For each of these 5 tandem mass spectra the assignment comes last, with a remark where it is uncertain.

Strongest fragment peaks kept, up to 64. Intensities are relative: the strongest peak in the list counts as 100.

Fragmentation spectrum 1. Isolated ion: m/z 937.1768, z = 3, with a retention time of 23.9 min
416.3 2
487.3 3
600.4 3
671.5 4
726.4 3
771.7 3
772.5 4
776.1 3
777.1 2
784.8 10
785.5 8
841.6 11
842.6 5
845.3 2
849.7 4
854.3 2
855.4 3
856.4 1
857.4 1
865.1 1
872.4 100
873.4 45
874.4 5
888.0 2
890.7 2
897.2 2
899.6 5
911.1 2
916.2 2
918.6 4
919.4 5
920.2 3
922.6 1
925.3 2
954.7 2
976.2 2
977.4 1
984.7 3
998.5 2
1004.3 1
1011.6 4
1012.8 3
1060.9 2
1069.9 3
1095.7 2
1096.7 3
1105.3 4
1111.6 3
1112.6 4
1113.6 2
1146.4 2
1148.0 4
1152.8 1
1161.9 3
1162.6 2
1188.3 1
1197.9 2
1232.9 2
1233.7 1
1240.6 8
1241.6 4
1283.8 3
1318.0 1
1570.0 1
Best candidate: DGTLKPGDTIIEPTSGNTGIGLALAAAVR isolated at M+1
Assignment confidence: 50%
Also possible: DGTLKPGDTIIEPTSGN(+0.98)TGIGLALAAAVR [25%]
The extra dalton could be deamidation or an isotope peak.
Peak annotations, taking the likeliest candidate: 841.6: y(9); 784.8: y(17)++; 1240.6: b(12); 899.6: b(18)++; 842.6: y(9) isotope; 671.5: y(7); 1241.6: b(12) isotope; 1011.6: y(11); 849.7: y(18)++; 1112.6: y(12); 1105.3: b(23)++; 1111.6: b(11); 776.1: y(17)-H2O++; 600.4: y(6); 1012.8: y(11) isotope; 1161.9: b(24)++; 984.7: b(20)++; 487.3: y(5); 1283.8: y(14); 998.5: b(10); 1095.7: y(12)-NH3; 1113.6: y(12) isotope

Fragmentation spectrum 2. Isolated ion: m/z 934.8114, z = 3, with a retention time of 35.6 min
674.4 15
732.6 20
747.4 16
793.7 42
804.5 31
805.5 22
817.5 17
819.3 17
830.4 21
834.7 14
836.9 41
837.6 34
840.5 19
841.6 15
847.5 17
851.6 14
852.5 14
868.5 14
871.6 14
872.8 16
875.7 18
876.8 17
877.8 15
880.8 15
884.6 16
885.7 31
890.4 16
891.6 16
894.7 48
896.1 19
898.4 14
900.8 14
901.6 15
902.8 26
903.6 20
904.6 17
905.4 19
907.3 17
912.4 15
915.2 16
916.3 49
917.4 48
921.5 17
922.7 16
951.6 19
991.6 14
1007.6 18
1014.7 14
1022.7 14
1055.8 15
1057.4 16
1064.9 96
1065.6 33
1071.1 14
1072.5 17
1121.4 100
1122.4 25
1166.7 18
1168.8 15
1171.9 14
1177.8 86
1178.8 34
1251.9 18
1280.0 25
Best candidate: DGAGFLINLIDSPGHVDFSSEVTAALR isolated at M+1
Assignment confidence: 55%
Also possible: DGAGFLIN(+0.98)LIDSPGHVDFSSEVTAALR [5%]
The extra dalton could be deamidation or an isotope peak.
Peak annotations, taking the likeliest candidate: 1121.4: y(21)++; 1064.9: y(20)++; 1177.8: y(22)++; 894.7: y(17)++; 793.7: y(15)++; 836.9: y(16)++; 1280.0: y(24)++; 1007.6: y(19)++; 901.6: b(9); 674.4: b(7); 1014.7: b(10)

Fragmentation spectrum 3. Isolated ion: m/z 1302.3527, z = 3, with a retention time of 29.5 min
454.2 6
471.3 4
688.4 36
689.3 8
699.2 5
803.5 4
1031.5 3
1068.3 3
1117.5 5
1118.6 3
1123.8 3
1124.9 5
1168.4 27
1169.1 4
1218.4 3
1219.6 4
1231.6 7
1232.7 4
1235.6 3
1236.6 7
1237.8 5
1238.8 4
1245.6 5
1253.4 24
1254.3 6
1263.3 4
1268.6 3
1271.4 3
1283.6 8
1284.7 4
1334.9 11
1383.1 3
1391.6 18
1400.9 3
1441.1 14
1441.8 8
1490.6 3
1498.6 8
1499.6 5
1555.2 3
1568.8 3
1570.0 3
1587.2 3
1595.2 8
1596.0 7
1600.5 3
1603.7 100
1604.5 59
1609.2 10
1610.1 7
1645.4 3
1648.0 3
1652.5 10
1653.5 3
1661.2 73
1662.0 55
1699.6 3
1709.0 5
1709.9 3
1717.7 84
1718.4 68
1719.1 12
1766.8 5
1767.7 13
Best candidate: SLGNVIDPLDVIYGISLQGLHNQLLNSN(+0.98)LDPSEVEK
Assignment confidence: 50%
Also possible: SLGNVIDPLDVIYGISLQGLHNQLLN(+0.98)SNLDPSEVEK [15%]; SLGNVIDPLDVIYGISLQGLHN(+0.98)QLLNSNLDPSEVEK [10%]; SLGNVIDPLDVIYGISLQ(+0.98)GLHNQLLNSNLDPSEVEK [10%]
These differ only in where the modification sits.
Peak annotations, taking the likeliest candidate: 1603.7: y(29)++; 1717.7: y(31)++; 1661.2: y(30)++; 688.4: y(6); 1168.4: y(21)++; 1253.4: y(23)++; 1391.6: y(25)++; 1441.1: y(26)++; 1767.7: y(32)++; 1334.9: y(24)++; 1652.5: y(30)-H2O++; 1609.2: b(30)++; 689.3: y(6) isotope; 1498.6: y(27)++; 1236.6: b(12); 454.2: b(5)-NH3; 699.2: b(7); 1219.6: b(12)-NH3; 471.3: b(5); 803.5: y(7); 1123.8: b(11); 1031.5: y(9); 1568.8: y(14)-H2O; 1555.2: y(28)++

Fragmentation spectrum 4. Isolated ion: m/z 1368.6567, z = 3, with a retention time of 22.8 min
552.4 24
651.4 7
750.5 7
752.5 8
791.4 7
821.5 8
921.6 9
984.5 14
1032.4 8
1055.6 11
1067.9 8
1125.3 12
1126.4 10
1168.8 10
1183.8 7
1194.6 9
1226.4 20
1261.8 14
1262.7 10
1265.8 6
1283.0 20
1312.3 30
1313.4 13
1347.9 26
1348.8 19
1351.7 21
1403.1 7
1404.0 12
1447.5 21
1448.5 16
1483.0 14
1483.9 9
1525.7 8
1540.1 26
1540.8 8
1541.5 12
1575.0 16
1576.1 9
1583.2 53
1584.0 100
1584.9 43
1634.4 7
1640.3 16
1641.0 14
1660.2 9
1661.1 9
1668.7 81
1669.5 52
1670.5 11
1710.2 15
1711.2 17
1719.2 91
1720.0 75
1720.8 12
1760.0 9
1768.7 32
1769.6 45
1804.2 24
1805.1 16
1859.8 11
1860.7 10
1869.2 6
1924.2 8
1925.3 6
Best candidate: QLQQAVTGISNAAQATASDDASQHQGGGGGELAYALNNFDK
Assignment confidence: 90%
Peak annotations: 1719.2: y(35)++; 1668.7: y(34)++; 1583.2: y(16) or b(16); 1768.7: y(36)++; 1312.3: y(26)++; 1540.1: y(31)++; 1804.2: y(37)++; 1447.5: y(29)++; 1226.4: y(24)++; 1283.0: b(13); 1711.2: y(17); 1710.2: y(35)-H2O++; 1483.0: y(30)++; 1261.8: y(25)++ or b(25)++; 984.5: y(8); 1125.3: y(22)++; 1055.6: y(9); 1168.8: y(10); 1032.4: y(20)++; 1067.9: y(21)++; 1525.7: b(32)++; 1403.1: y(28)-H2O++; 750.5: y(6); 1183.8: a(12); 1265.8: b(13)-NH3

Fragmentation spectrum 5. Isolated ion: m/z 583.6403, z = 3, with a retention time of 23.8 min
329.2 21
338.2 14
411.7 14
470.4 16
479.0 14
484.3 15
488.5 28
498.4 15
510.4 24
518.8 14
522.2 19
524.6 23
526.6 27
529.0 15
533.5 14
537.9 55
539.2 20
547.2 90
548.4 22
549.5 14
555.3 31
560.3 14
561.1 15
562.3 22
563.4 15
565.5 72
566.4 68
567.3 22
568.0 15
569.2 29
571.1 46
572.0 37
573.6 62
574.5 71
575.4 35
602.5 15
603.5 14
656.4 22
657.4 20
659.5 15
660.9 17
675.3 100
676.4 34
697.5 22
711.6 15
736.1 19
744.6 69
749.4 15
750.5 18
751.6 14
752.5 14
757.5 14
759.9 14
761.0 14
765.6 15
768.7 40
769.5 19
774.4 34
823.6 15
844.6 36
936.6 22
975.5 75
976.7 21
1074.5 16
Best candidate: IVGDLAQFMVQN(+0.98)GLSR
Assignment confidence: 90%
Peak annotations: 675.3: y(6); 547.2: y(5); 975.5: b(9); 744.6: b(14)++; 537.9: b(10)++; 768.7: y(14)++; 844.6: b(8); 774.4: y(7); 676.4: y(6) isotope; 569.2: b(6); 488.5: b(9)++; 697.5: b(7); 548.4: y(5) isotope; 976.7: b(9) isotope; 1074.5: b(10); 498.4: b(5); 659.5: b(12)++

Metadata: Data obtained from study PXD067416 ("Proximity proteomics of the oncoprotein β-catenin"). Taxon: Homo sapiens. Protease for the digest: trypsin. The instrument in this experiment was LTQ Orbitrap Velos; ions were fragmented by CID. Expect fragment mass errors of up to 0.5 m/z.